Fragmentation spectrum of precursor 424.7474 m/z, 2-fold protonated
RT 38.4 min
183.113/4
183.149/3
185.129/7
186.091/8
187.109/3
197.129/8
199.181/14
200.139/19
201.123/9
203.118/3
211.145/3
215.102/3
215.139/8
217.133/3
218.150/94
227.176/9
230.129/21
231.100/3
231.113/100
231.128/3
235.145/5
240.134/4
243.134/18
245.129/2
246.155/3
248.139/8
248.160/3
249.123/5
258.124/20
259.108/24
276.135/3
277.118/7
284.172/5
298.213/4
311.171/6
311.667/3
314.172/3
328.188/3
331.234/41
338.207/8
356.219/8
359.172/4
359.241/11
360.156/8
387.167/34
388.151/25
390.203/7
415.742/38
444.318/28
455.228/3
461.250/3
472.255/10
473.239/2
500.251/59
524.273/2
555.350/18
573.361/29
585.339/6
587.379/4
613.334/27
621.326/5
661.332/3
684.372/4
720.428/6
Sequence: QFELLAK (99%)
Modified residues: none
Mass error: -0.1 ppm
Matched intensity: 69%
Bond coverage: 5 of 6
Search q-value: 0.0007
Protein match: Lysine--tRNA ligase (lysS, Q8KCM7)
Peak labels: 185.129 (int(LA)); 199.181 (int(LL-CO)); 200.139 (y2-H2O); 201.123 (y2-NH3); 215.139 (int(EL-CO)); 218.150 (y2); 227.176 (int(LL)); 243.134 (int(EL)); 248.139 (a2); 249.123 (int(FE-CO)); 258.124 (b2-H2O); 259.108 (b2-NH3); 276.135 (b2); 277.118 (int(FE)); 298.213 (int(LLA)); 331.234 (y3); 338.207 (int(ELL-H2O)); 356.219 (int(ELL)); 387.167 (b3-H2O); 388.151 (b3-NH3); 390.203 (int(FEL)); 415.742 (precursor-H2O²⁺); 444.318 (y4); 500.251 (b4-H2O); 555.350 (y5-H2O); 573.361 (y5); 613.334 (b5-H2O); 684.372 (b6-H2O); 720.428 (y6)

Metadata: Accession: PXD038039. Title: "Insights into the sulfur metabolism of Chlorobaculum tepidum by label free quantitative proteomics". In terms of species, the sample is from Chlorobaculum tepidum TLS. Experimental condition: material: extracellular sulfur globules; time: 40 hours post incubation. The protease here was trypsin. Fragmentation: HCD.